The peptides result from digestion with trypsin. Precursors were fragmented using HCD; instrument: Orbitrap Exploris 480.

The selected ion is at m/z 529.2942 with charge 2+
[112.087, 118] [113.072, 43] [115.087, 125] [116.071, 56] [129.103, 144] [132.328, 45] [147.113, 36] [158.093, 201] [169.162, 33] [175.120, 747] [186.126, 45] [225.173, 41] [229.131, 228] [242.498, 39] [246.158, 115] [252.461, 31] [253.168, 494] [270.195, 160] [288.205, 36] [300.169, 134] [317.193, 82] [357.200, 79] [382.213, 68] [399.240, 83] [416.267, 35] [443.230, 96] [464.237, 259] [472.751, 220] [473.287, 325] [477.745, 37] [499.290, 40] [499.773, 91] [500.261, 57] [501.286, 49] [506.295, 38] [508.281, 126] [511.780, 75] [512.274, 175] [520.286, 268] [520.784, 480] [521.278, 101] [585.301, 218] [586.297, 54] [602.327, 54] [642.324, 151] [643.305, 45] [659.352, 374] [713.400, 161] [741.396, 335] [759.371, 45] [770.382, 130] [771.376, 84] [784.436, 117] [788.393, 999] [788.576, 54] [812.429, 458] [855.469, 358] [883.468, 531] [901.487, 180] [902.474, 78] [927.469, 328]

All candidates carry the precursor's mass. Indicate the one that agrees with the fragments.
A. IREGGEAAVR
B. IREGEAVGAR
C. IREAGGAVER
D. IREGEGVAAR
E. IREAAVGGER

Option D: IREGEGVAAR.

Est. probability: 99%
Labelled peaks: 112.087 [immonium R-NH3], 158.093 [y1-NH3], 175.120 [y1], 229.131 [y2-NH3], 246.158 [y2], 253.168 [b2-NH3], 270.195 [b2], 300.169 [y3-NH3], 317.193 [y3], 382.213 [b3-NH3], 399.240 [b3], 416.267 [y4], 464.237 [y9-NH3 2+], 472.751 [y9 2+], 473.287 [y5], 520.286 [precursor-H2O 2+], 520.784 [precursor-NH3 2+], 585.301 [b5], 602.327 [y6], 642.324 [b6], 659.352 [y7], 713.400 [a7], 741.396 [b7], 770.382 [y8-H2O], 771.376 [y8-NH3], 784.436 [a8], 788.393 [y8], 812.429 [b8], 855.469 [a9], 883.468 [b9], 927.469 [y9-NH3]